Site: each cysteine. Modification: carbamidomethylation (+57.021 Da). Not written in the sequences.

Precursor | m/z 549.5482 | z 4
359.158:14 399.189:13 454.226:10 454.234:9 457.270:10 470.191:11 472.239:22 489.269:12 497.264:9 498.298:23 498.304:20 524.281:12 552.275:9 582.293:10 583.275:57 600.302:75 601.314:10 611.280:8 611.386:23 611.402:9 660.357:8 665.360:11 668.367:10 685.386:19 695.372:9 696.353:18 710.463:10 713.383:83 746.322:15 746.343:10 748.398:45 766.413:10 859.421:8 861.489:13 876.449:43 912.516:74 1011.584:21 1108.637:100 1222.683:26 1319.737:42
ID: KDDIQLYPNPVSDVLHITK (99%)
Modifications: none
Monoisotopic mass: 2194.1634 Da
Precursor mass error: +0.1 ppm
Bond coverage: 12 of 18
Protein: T9SS C-terminal target domain-containing protein (D1632_15930, A0A3M7L8W7)
Location: 894-912
Species: Chryseobacterium nematophagum
Assignments: 1108.637 -> y10 | 713.383 -> b6 | 600.302 -> b5 | 912.516 -> y8 | 583.275 -> b5-NH3 | 876.449 -> b7 | 1319.737 -> y12 | 1222.683 -> y11 | 611.386 -> y5 | 472.239 -> b4 | 1011.584 -> y9 | 498.304 -> y4 | 685.386 -> a6 | 696.353 -> b6-NH3 | 359.158 -> b3 | 399.189 -> internal PVSD | 582.293 -> b5-H2O | 710.463 -> y6 | 454.226 -> b4-H2O | 695.372 -> b6-H2O | 859.421 -> b7-NH3

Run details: Taxon: Chryseobacterium nematophagum. Recorded for this sample: material: culture supernatant (secreted proteins); genotype: wild type; time: overnight culture; extract: TCA precipitation. The sample was digested using trypsin. For these measurements the instrument was timsTOF HT.